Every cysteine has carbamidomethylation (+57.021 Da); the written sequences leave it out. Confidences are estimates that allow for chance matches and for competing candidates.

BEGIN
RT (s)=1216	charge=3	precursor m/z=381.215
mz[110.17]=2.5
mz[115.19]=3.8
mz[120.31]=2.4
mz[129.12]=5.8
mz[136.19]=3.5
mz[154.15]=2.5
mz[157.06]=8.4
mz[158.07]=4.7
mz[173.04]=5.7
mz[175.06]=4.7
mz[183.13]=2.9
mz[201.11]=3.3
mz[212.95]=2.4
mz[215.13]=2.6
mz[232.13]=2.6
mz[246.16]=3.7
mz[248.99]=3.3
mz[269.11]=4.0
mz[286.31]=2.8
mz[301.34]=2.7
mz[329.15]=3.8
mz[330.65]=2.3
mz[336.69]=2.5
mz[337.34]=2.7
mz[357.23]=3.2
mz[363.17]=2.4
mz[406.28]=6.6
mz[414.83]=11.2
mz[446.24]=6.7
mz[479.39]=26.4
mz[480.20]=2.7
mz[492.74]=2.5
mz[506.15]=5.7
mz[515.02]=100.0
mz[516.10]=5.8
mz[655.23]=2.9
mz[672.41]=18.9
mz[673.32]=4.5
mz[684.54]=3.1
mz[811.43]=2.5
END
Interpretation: IAERPETLGR
Match confidence: confident, 99%
Not ruled out: -
Mods: none; Monoisotopic mass: 1140.6251 Da; Explained intensity: 64%; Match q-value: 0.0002; Taxon: Methylorubrum extorquens; Precursor neutral mass: 1140.623 Da
Annotated peaks: 157.06 a2 or y1-H2O | 175.06 y1 | 232.13 y2 | 336.69 y6^2+ | 414.83 y7^2+ | 446.24 y4 | 479.39 y8^2+ | 515.02 y9^2+ | 672.41 y6 | 673.32 y6 M+1

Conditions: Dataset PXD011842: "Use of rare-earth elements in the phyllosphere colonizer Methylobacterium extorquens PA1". Taxon: Methylorubrum extorquens PA1. The sample: strain: PA1; material: bacterial cells; setting: in planta (Arabidopsis thaliana phyllosphere). The proteins had been digested by trypsin. The mass spectrometer used was Orbitrap Fusion, with HCD as the fragmentation method. Expect fragment mass errors of up to 0.5 m/z.